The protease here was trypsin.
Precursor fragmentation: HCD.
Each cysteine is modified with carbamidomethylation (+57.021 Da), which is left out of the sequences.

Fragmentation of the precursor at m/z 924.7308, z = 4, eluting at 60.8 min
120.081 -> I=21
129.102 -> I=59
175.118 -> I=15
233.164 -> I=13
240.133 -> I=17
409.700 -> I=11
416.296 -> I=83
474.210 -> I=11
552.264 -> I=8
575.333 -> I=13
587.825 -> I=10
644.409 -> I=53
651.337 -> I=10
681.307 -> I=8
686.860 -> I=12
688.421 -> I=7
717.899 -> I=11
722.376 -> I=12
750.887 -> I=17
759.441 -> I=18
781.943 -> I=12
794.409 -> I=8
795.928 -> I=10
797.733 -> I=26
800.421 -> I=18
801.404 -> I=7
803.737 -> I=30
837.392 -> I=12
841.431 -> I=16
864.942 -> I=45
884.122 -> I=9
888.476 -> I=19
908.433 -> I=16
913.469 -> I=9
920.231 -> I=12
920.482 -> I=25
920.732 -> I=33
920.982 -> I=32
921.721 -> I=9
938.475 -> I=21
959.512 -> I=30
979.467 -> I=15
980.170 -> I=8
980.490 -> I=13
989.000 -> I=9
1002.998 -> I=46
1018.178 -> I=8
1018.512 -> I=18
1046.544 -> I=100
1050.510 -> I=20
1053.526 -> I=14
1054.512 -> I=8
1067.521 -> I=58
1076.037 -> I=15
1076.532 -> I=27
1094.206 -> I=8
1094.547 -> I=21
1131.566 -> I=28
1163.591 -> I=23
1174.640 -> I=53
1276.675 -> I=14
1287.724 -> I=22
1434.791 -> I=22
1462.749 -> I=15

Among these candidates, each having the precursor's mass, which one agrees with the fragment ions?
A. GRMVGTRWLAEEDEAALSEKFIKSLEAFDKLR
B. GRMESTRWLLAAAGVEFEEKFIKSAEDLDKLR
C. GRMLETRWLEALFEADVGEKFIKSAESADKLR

The peptide is GRMESTRWLLAAAGVEFEEKFIKSAEDLDKLR (B). Per candidate, the matched b and y ions number 5 for A, 30 for B and 3 for C.

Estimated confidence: high
Peaks accounted for: 1046.544 (y9) | 416.296 (y3) | 1067.521 (b19²⁺) | 1174.640 (y10) | 644.409 (y5) | 1002.998 (b18²⁺) | 864.942 (b16²⁺) | 920.732 (precursor-NH3⁴⁺ isotope) | 920.982 (precursor-NH3⁴⁺ 2nd isotope) | 803.737 (b21³⁺) | 959.512 (y8) | 1131.566 (b20²⁺) | 920.482 (precursor-NH3⁴⁺) | 1287.724 (y11) | 1434.791 (y12) | 1094.547 (b29³⁺ isotope) | 120.081 (immonium F) | 938.475 (b17²⁺) | 888.476 (y7) | 759.441 (y6) | 1018.512 (b27³⁺ isotope) | 800.421 (b15²⁺) | 750.887 (b14²⁺) | 841.431 (b22³⁺) | 175.118 (y1) | 722.376 (b13²⁺) | 686.860 (b12²⁺) | 920.231 (precursor-H2O⁴⁺) | 781.943 (y13²⁺) | 474.210 (b4) | 717.899 (y12²⁺) | 409.700 (b7²⁺) | 587.825 (y10²⁺) | 651.337 (b11²⁺) | 884.122 (b23³⁺) | 1094.206 (b29³⁺) | 1018.178 (b27³⁺)